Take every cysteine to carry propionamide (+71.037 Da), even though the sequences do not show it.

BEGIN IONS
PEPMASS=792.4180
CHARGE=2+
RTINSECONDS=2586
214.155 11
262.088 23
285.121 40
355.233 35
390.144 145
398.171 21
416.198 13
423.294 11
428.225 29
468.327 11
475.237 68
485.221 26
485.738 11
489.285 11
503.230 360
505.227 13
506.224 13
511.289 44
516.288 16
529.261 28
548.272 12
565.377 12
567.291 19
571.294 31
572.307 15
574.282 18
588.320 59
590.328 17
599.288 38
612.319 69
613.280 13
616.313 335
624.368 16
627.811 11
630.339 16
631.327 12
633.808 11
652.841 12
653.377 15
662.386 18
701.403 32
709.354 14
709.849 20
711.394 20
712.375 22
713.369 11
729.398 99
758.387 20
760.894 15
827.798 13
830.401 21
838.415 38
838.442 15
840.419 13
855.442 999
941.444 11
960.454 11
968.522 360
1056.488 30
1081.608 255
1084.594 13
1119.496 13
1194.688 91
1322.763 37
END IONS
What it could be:
1) SCQIIIPQNQVNR (99%)
PTMs: only the fixed ones
Formula: C66H114N22O21S
Calculated monoisotopic mass: 1582.8250 Da
Precursor error: -2.2 ppm
Explained intensity: 81%
Backbone bonds with an ion: 8 of 12
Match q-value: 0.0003
Precursor neutral mass: 1582.821 Da
Peptide ends: one end was not made by the enzyme
Stretches of unproven order: S1-C2, Q10-R13
Assigned peaks:
mz,ion
516.29,y(4)
630.34,y(5)
758.39,y(6)
855.44,y(7)
428.23,y(7)^2
968.52,y(8)
1081.61,y(9)
1194.69,y(10)
1322.76,y(11)
262.09,b(2)
390.14,b(3)
503.23,b(4)
616.31,b(5)
729.40,b(6)
838.42,y(7)-NH3
653.38,y(11)-NH3^2
485.22,b(4)-H2O
599.29,b(5)-NH3
711.39,b(6)-H2O
712.38,b(6)-NH3
588.32,a(5)
701.40,a(6)
355.23,internal QII
416.20,internal CQI
567.29,internal PQNQV

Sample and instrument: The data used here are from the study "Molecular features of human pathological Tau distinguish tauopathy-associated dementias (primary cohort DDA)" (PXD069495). The sample material stems from Homo sapiens. Sample conditions: material: cerebral cortex; clinical group: chronic traumatic encephalopathy; extract: sarkosyl-insoluble fraction. Digestion enzyme: trypsin. The data come from timsTOF Pro.